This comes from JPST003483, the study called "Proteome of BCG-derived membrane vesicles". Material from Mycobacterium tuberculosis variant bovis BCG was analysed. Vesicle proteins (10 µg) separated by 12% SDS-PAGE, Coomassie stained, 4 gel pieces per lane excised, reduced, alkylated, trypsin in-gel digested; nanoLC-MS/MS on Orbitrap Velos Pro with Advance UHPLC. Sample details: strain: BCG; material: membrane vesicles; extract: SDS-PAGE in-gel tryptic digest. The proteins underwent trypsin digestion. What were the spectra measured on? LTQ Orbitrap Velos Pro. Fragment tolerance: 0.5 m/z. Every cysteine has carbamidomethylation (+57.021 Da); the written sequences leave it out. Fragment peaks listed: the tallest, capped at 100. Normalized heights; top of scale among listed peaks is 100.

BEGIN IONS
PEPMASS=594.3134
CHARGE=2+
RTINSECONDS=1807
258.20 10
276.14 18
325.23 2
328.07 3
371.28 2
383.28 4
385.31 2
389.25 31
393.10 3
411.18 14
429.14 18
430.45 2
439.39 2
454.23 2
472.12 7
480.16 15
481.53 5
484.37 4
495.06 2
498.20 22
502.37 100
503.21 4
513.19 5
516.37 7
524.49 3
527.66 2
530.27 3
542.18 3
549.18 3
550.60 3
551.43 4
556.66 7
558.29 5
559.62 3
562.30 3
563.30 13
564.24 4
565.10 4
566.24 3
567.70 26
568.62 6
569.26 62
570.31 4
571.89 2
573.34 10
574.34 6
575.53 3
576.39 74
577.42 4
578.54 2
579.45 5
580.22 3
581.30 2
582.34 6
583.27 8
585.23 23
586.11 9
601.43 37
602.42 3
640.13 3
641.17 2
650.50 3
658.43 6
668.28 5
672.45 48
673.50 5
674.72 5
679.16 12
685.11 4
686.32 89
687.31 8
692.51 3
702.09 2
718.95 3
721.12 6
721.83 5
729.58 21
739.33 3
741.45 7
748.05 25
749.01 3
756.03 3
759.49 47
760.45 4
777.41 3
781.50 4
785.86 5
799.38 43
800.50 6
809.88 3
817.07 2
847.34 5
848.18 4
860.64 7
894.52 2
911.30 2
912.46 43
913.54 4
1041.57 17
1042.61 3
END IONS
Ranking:
  [Gln->pyro-Glu]-QDTTSAVLLEK, probability 0.99
Matched intensity: 61%
Protein match: Bacterioferritin BfrA (bfr, P9WPQ9)
Residues: 112-122
Precursor neutral mass: 1186.612 Da
Peaks accounted for:
276.14: y(2)
389.25: y(3)
502.37: y(4)
601.43: y(5)
672.45: y(6)
759.49: y(7)
328.07: b(3)
429.14: b(4)
686.32: b(7)
799.38: b(8)
912.46: b(9)
1041.57: b(10)
258.20: y(2)-H2O
484.37: y(4)-H2O
741.45: y(7)-H2O
411.18: b(4)-H2O
498.20: b(5)-H2O
569.26: b(6)-H2O
668.28: b(7)-H2O
894.52: b(9)-H2O
585.23: parent-H2O 2+
503.21: y(4) 13C
602.42: y(5) 13C
673.50: y(6) 13C
687.31: b(7) 13C
760.45: y(7) 13C
800.50: b(8) 13C
913.54: b(9) 13C
1042.61: b(10) 13C